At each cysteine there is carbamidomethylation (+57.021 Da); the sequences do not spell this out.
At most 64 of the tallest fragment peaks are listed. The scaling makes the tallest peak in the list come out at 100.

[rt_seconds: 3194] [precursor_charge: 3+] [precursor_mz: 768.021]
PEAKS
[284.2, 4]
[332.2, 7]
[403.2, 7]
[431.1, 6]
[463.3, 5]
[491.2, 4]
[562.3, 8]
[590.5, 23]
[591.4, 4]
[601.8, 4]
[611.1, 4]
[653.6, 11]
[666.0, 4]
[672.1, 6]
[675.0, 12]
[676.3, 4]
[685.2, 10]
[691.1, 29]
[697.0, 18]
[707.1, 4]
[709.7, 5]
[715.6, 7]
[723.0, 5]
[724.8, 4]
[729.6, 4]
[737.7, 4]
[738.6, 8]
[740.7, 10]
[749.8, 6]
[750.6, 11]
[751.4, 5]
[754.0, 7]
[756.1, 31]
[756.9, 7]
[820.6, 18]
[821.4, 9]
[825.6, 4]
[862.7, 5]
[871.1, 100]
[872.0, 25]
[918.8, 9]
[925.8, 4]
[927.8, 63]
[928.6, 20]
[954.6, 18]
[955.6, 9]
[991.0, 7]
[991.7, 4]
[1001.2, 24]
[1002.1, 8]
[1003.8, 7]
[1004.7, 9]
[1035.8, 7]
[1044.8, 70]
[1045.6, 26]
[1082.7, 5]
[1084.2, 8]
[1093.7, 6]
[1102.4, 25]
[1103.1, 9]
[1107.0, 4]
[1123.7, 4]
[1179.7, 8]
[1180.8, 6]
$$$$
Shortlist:
1) VDSFLTCHYPQWDYETIK (99%)
Modified residues: only the fixed ones
Matched intensity: 57%
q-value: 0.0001
Protein's organism: Trypanosoma brucei
Neutral mass: 2301.041 Da
Peaks accounted for:
284.2	b3-18
562.3	b5 or b9^2
590.5	y9^2
611.1	b10^2
653.6	y5
672.1	y10^2
675.0	b11^2
697.0	y16^3
740.7	y11^2
750.6	y6-18
820.6	y12^2
825.6	b13^2
871.1	y13^2
927.8	y14^2
954.6	y7
955.6	y7+i
1001.2	y15^2
1044.8	y16^2
1082.7	y8
1102.4	y17^2
1123.7	b9
1179.7	y9
1180.8	y9+i

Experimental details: The sample was sourced from Trypanosoma brucei brucei TREU927. The sample: strain: TREU927; material: affinity-purified mitoribosomal small subunit assembly intermediate. The digesting enzyme was trypsin. These spectra were measured on LTQ Orbitrap Elite. MS2 resolution: low (0.5 m/z tolerance).